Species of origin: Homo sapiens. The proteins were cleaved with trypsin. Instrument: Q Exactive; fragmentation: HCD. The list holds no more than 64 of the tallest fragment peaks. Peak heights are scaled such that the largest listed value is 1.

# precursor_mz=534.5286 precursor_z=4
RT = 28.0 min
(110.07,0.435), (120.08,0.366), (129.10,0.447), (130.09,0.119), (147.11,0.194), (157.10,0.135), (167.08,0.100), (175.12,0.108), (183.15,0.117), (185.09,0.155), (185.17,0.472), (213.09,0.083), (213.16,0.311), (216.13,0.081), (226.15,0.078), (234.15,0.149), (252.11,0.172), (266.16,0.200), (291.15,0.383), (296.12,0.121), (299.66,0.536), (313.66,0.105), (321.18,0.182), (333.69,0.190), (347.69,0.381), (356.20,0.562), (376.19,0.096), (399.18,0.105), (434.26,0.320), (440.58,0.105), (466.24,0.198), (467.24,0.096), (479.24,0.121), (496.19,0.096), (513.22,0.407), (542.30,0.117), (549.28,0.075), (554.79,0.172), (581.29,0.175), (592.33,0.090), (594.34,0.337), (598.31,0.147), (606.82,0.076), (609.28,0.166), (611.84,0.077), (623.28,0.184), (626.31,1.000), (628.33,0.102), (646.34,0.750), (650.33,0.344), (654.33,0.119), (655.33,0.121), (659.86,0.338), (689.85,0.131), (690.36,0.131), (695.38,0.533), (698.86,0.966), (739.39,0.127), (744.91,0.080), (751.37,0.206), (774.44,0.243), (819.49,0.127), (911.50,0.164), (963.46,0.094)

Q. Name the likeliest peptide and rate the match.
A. FNHNLLPSETAHKPDLSSK, 99%

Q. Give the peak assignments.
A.
110.07: imm(H)
120.08: imm(F)
129.10: y1-H2O
130.09: y1-NH3
147.11: y1
157.10: int(PS-CO)
167.08: int(PS-H2O)
185.09: int(PS)
213.09: int(PD)
216.13: y2-H2O
226.15: int(KP)
234.15: y2
252.11: int(NH)
266.16: int(HK)
313.66: b5²⁺
321.18: y3
399.18: b3
434.26: y4
466.24: y13³⁺
479.24: int(NHNL)
496.19: b4-NH3
513.22: b4
542.30: y10²⁺
549.28: y5
598.31: a5
606.82: y11²⁺
609.28: b5-NH3
623.28: int(PSETAH)
626.31: b5
628.33: y6-H2O
646.34: y6
650.33: y12²⁺
689.85: y13-H2O²⁺
690.36: y13-H2O²⁺ isotope
698.86: y13²⁺
739.39: b6
774.44: y7
911.50: y8

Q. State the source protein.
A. Tight junction protein 1 (TJP1, Q07157), residues 1548 to 1566.

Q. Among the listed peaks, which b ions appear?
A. b3, b4, b5 and b6.

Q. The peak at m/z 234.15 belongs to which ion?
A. m/z 234.15 is identified as y2, representing the last 2 residues (SK), charge 1+.

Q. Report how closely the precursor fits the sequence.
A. The mass error is +2.1 ppm, as the calculated m/z is 534.5275.